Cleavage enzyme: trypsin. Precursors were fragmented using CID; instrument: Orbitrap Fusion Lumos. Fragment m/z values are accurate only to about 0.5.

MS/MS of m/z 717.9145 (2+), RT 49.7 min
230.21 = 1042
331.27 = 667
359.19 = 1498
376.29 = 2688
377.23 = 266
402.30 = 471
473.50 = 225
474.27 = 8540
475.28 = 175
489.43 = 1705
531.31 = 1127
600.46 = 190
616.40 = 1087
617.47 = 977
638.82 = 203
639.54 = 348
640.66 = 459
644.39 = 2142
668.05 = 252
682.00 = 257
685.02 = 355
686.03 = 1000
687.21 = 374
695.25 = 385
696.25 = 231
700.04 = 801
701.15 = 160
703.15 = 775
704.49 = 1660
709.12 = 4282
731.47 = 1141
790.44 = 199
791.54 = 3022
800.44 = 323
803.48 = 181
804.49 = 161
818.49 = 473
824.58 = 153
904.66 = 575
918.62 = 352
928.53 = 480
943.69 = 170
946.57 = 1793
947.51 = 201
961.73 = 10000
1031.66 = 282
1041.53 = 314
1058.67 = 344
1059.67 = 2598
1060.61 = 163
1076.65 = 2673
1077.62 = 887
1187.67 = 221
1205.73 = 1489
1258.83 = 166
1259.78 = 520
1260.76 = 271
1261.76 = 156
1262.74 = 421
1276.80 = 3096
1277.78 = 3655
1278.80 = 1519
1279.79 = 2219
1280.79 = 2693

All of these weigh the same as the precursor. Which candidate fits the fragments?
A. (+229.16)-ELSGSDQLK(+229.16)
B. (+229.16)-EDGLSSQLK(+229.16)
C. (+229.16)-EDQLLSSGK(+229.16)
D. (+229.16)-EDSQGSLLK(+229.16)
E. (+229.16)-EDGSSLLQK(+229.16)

B: (+229.16)-EDGLSSQLK(+229.16). b and y ion matches: 10 for A, 16 for B, 6 for C, 8 for D and 10 for E.

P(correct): 0.99
Labelled peaks:
331.27  a(1)
359.19  b(1)
376.29  y(1)
377.23  y(1)+i
474.27  b(2)
475.28  b(2)+i
489.43  y(2)
531.31  b(3)
600.46  y(3)-NH3
616.40  a(4)
617.47  y(3)
644.39  b(4)
704.49  y(4)
709.12  prec-H2O(2+)
731.47  b(5)
791.54  y(5)
800.44  b(6)-H2O
818.49  b(6)
904.66  y(6)
918.62  a(7)
928.53  b(7)-H2O
943.69  y(7)-H2O
946.57  b(7)
947.51  b(7)+i
961.73  y(7)
1031.66  a(8)
1041.53  b(8)-H2O
1058.67  y(8)-H2O
1059.67  b(8) or y(8)-NH3
1076.65  y(8)
1077.62  y(8)+i